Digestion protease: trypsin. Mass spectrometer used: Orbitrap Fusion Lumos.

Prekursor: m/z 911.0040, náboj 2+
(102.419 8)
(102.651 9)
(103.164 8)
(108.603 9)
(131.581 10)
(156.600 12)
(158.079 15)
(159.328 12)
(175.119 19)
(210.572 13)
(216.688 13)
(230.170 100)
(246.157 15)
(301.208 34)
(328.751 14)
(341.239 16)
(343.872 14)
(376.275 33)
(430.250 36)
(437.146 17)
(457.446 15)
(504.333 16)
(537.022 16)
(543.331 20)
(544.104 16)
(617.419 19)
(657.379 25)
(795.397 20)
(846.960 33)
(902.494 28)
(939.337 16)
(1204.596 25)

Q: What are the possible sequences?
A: {"(+229.16)-AELNSTTEELQK(+229.16)": "confident, 99%"}

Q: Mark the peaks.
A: cleaved tag 230.170, b(1) 301.208, y(1) 376.275, b(2) 430.250, y(2) 504.333, b(3) 543.331, y(3) 617.419, b(4) 657.379, precursor-NH3 2+ 902.494, b(9) 1204.596